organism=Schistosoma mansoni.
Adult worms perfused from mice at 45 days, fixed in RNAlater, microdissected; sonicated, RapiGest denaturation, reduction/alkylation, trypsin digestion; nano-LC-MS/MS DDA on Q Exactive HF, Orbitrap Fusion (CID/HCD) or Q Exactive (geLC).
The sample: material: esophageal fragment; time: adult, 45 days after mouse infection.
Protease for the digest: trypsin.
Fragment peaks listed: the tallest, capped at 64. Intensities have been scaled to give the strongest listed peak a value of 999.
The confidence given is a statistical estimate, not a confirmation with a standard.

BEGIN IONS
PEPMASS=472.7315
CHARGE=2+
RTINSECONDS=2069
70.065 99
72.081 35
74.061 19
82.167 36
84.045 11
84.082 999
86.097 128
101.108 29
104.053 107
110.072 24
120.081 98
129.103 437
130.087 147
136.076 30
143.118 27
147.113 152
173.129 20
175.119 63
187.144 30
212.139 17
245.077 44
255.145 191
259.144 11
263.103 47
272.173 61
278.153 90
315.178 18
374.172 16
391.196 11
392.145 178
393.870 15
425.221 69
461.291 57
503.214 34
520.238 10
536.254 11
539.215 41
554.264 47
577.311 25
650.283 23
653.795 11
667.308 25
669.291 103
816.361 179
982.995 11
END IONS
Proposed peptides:
  KFDEFMK (confidence 99%)
PTMs: none | Error: +1.2 ppm | Share of listed intensity explained: 74% | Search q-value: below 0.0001 | Protein: Spectrin alpha chain (A0A5K4F8H0) | Protein positions: 192-198 | Protein's organism: Schistosoma mansoni | Neutral mass: 943.448 Da | Residues the ladder does not order: none
Identified fragments:
m/z 84.045: imm E-H2O
m/z 84.082: imm K-NH3
m/z 101.108: a1
m/z 104.053: imm M
m/z 120.081: imm F
m/z 129.103: y1-H2O
m/z 130.087: y1-NH3
m/z 147.113: y1
m/z 259.144: b2-NH3
m/z 278.153: y2
m/z 374.172: b3-NH3
m/z 391.196: b3
m/z 392.145: int. FDE
m/z 425.221: y3
m/z 503.214: b4-NH3
m/z 520.238: b4
m/z 536.254: y4-H2O
m/z 539.215: int. FDEF
m/z 554.264: y4
m/z 650.283: b5-NH3
m/z 667.308: b5
m/z 669.291: y5
m/z 816.361: y6